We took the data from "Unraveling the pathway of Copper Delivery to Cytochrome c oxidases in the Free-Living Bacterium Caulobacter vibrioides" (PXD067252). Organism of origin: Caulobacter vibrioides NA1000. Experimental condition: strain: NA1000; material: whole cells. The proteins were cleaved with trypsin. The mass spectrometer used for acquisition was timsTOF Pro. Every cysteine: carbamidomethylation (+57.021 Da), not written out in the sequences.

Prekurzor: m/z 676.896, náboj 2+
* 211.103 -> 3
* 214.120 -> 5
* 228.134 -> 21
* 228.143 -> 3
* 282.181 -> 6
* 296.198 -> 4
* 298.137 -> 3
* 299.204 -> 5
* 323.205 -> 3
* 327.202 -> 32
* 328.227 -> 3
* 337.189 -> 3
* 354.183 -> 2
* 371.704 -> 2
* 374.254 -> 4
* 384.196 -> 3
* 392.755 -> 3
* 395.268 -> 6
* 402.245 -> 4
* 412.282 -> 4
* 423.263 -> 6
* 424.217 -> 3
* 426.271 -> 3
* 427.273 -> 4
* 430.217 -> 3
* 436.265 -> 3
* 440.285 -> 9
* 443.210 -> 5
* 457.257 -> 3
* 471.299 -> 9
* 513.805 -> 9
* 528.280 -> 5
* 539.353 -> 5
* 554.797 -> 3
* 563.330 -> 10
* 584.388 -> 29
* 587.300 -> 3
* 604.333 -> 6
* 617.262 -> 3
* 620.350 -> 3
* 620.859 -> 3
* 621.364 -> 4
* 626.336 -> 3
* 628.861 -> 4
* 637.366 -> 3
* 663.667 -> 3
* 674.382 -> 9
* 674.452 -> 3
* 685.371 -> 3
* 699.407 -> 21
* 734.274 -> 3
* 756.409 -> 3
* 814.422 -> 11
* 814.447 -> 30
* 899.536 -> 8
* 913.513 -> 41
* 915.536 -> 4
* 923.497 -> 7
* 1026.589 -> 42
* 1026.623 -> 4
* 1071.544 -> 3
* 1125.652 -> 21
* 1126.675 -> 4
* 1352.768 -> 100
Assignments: 374.254 -> y3 +AKR, 471.299 -> y4 +P, 584.388 -> y5 +L, 699.407 -> y6 +D, 814.447 -> y7 +D, 913.513 -> y8 +V, 457.257 -> y8++, 1026.589 -> y9 +L, 513.805 -> y9++, 1125.652 -> y10 +V, 563.330 -> y10++, 620.350 -> y11++ +N, 228.134 -> b2 +LN, 327.202 -> b3 +V, 440.285 -> b4 +L, 539.353 -> b5 +V, 423.263 -> b4-NH3, 637.366 -> b6-NH3, 299.204 -> a3, 214.120 -> internal NV, 282.181 -> internal LPA, 426.271 -> internal NVLV, 443.210 -> internal LVDD
Best hit: LNVLVDDLPAKR
Probability correct: 0.99
Elemental formula: C60H105N17O18; Monoisotopic mass: 1351.7823 Da; Backbone bonds with an ion: 9 of 11; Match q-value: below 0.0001; Protein match: DNA repair protein RecN (CCNA_02062, A0A0H3C835); Residues: 325-336; Species: Caulobacter vibrioides; Order taken from the database: A10-R12